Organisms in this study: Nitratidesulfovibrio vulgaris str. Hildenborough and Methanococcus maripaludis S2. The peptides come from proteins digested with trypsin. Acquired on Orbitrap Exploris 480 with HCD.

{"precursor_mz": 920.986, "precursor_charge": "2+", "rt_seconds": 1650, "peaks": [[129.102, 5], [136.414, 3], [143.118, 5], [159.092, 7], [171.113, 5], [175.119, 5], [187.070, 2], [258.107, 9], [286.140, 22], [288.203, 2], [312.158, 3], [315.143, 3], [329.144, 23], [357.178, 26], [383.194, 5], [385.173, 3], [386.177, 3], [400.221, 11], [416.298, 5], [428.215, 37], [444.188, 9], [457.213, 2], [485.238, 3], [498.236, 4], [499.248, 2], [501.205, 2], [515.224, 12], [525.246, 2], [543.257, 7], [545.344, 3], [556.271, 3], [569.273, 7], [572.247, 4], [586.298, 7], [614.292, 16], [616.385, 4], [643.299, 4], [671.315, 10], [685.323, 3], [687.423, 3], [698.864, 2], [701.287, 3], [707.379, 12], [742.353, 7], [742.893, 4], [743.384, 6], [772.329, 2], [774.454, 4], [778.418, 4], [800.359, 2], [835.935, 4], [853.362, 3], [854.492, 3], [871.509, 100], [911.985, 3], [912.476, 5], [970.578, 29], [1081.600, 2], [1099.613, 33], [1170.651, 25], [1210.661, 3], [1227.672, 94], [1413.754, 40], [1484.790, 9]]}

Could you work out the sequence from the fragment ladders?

Neutral precursor mass: 1839.957 Da, from m/z 920.986 at charge 2+.

y fragments, read from the C-terminus, starting with one water and one proton (19.018):
y1 175.119: +156.101 = R
y2 288.203: +113.084 = L/I
y3 416.298: +128.095 = K
y4 545.344: +129.046 = E
y5 616.385: +71.041 = A
y6 687.423: +71.038 = A
y7 774.454: +87.031 = S
y8 871.509: +97.055 = P
y9 970.578: +99.069 = V
y10 1099.613: +129.035 = E
y11 1170.651: +71.038 = A
y12 1227.672: +57.021 = G
y13 1413.754: +186.082 = W
y14 1484.790: +71.036 = A
From the end of the y ladder to the whole peptide (MH+): 356.17 = a gap that this step does not resolve

The b ladder begins at 1.007 (a proton) and is read from the N-terminus:
b2 171.113: +170.106 = maybe A + V, or G + L/I; order not shown
b3 286.140: +115.027 = D
b4 357.178: +71.038 = A
b5 428.215: +71.037 = A
b6 614.292: +186.077 = W
b7 671.315: +57.023 = G
b8 742.353: +71.038 = A

These singly charged ions give only part of the sequence: <170.106>DAAWGAEVPSAAEKLR. Mass does not tell L from I, so L stands for either.

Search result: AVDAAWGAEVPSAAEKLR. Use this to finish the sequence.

Gap 170.106 -> AV (170.106)
Total: 1839.948 Da calculated, 1839.957 Da from the precursor.

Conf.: 99%
Ion assignments:
ion	m/z
a2	143.118
W immonium	159.092
b2	171.113
y1	175.119
internal DA	187.070
internal DAA	258.107
b3	286.140
y2	288.203
internal AWG	315.143
b4	357.178
a5	400.221
y3	416.298
b5	428.215
internal DAAW	444.188
y4	545.344
a6	586.298
b6	614.292
y5	616.385
b7	671.315
y6	687.423
y13-NH3++	698.864
y13++	707.379
b8	742.353
y14++	742.893
y7	774.454
y15++	778.418
y16++	835.935
y8	871.509
precursor-H2O++	911.985
precursor-NH3++	912.476
y9	970.578
y10-H2O	1081.600
y10	1099.613
y11	1170.651
y12	1227.672
y13	1413.754
y14	1484.790